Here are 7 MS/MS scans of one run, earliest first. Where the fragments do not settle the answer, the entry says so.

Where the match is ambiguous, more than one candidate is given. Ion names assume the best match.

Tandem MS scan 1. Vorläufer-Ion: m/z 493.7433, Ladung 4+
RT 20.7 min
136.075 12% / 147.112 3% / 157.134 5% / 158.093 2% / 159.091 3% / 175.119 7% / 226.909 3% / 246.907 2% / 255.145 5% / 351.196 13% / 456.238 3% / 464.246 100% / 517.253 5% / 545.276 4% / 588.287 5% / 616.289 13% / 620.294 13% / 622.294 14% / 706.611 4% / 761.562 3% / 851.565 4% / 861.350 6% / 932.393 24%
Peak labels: 175.119 y1 | 351.196 y6 2+ | 464.246 y8 2+ | 622.294 y12 2+ | 620.294 y17 3+ | 616.289 b5 | 158.093 y1-NH3 | 255.145 y2-NH3 | 157.134 a2
Putative peptide: LAC[+57.0215]RDIGGSDPERMAAPR (0.90)

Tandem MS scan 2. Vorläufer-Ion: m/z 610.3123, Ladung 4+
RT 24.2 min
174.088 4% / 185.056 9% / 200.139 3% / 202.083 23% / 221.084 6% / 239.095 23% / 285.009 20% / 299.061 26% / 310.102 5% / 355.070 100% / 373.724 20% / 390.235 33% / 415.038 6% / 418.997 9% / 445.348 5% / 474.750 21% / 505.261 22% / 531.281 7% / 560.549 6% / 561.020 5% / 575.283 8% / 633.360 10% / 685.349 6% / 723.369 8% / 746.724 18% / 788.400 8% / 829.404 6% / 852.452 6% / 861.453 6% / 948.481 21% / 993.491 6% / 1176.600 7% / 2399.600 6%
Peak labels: 390.235 y4 | 505.261 y5 | 633.360 y6 | 373.724 y7 2+ | 861.453 y8 | 1176.600 y11 | 202.083 b2 | 575.283 b10 2+ | 185.056 b2-NH3 | 723.369 b13-H2O 2+ | 174.088 a2
Putative peptide: SNPSHLRELDLSNNDLKDSGVK (0.90)

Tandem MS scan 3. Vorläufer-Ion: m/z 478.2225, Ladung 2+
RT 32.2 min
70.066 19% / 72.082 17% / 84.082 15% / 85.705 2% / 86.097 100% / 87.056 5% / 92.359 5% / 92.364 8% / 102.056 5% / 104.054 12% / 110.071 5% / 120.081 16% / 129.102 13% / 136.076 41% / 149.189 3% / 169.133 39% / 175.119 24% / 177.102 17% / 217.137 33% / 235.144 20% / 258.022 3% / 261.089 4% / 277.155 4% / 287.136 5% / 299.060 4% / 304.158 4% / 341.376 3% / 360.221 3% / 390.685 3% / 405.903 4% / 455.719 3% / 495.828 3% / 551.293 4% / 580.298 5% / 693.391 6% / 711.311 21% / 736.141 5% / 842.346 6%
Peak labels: 175.119 y1 | 304.158 y2 | 711.311 y5 | 842.346 y6 | 287.136 y2-NH3 | 217.137 a2 | 261.089 ME internal | 86.097 imm L/I | 102.056 imm E | 104.054 imm M | 120.081 imm F
Putative peptide: IMMEFER (0.55)

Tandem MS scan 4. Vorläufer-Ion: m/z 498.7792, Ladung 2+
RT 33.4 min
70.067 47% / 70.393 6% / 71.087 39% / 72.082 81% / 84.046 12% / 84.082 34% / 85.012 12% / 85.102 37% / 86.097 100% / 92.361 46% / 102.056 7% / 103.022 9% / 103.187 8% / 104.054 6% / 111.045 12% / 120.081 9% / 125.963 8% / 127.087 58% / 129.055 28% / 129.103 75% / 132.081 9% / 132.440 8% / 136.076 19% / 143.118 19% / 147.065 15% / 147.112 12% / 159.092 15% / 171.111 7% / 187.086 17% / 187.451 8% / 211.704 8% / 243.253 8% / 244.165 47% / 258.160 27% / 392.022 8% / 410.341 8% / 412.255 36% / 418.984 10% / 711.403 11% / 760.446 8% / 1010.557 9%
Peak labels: 147.112 y1 | 244.165 y2 | 412.255 y4 | 711.403 y7 | 129.103 y1-H2O | 258.160 a2 | 70.067 imm P | 72.082 imm V | 84.082 imm K-NH3 | 86.097 imm L/I | 159.092 imm W
Putative peptide: VWADIPAPK (0.65)

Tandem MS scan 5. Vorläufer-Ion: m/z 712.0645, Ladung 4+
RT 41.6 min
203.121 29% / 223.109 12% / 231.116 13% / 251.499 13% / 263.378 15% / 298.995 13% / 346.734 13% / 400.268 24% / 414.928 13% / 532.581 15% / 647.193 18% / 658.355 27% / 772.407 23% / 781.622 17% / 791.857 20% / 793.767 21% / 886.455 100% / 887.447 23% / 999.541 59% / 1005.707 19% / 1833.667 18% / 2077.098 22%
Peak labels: no ion series assigned
Putative peptide: no peptide assigned

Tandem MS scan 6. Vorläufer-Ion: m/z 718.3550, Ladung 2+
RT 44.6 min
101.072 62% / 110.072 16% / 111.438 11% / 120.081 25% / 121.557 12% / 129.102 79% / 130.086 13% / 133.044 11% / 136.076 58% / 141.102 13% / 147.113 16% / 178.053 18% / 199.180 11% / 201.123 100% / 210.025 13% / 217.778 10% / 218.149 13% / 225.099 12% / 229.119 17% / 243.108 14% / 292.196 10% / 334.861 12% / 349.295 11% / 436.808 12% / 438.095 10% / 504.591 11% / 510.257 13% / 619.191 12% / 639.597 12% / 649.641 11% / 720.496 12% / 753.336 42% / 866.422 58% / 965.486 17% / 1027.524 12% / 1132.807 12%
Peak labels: 147.113 y1 | 218.149 y2 | 510.257 y4 | 753.336 y6 | 866.422 y7 | 965.486 y8 | 229.119 b2 | 129.102 y1-H2O | 130.086 y1-NH3 | 201.123 a2 | 243.108 QN internal | 101.072 imm Q | 136.076 imm Y
Putative peptide: DLQNVLNEYEAK (0.98)

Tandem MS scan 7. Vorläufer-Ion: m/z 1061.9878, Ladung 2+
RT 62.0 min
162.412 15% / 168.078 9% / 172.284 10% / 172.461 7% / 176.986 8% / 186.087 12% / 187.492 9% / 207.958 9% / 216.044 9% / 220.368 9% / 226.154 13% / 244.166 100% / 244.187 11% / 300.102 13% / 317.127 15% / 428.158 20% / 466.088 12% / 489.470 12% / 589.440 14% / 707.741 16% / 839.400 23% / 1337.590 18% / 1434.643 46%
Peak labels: 244.166 y2 | 839.400 y14 2+ | 186.087 b2 | 317.127 b3 | 226.154 y2-H2O | 168.078 b2-H2O | 300.102 b3-NH3 | 428.158 b4-H2O
Putative peptide: QGMEPPTFTGWFQAWDPK (0.60)

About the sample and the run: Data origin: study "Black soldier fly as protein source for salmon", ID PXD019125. Organism(s): Salmo salar. The sample: material: skin mucus; time: 7 weeks of feeding. Protein digestion was performed with trypsin. For these measurements the instrument was Q Exactive and fragmentation was done by HCD.